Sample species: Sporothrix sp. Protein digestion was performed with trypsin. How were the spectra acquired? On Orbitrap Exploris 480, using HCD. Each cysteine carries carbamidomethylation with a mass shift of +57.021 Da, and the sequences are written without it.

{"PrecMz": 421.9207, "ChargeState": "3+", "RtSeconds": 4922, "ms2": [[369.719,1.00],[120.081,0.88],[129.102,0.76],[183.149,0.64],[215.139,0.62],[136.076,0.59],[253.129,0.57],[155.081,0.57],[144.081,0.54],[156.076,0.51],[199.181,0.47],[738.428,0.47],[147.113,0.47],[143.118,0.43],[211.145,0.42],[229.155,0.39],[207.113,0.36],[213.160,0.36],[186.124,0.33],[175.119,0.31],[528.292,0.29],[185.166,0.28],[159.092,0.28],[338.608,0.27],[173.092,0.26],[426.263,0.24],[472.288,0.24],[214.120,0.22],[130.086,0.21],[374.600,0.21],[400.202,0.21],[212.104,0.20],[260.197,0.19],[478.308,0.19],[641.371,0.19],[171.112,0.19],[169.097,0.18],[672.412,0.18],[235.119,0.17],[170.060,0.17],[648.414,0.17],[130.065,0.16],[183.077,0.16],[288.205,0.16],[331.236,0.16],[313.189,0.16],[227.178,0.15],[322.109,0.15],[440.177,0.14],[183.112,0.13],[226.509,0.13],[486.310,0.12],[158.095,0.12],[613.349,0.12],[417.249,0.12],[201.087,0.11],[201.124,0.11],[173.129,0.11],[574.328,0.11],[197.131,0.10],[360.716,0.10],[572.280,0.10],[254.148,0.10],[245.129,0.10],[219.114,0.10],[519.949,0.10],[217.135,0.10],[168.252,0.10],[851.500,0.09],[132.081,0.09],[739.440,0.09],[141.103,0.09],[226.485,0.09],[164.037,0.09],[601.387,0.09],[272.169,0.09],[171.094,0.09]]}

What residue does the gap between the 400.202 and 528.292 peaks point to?
Gap of 128.090 observed, consistent with residue mass 128.095 for lysine (K).

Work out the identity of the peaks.
156.08,y1
253.13,y2
400.20,y3
528.29,y4
641.37,y5
738.43,y6
369.72,y6++
851.50,y7
426.26,y7++
201.09,b2
235.12,y2-H2O
183.08,b2-H2O
173.09,a2
486.31,int(PIKF)
120.08,immonium F

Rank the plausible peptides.
#1 EAVLLPIKFPH 0.99

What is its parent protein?
Vacuolar protein sorting-associated protein 4 (VPS4, A0ABP0BCM3, Sporothrix eucalyptigena), residues 151 to 161 (other genes whose proteins hold it: 1).

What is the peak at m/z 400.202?
m/z 400.202 is labelled y3, which refers to the last 3 residues (FPH), charge 1+.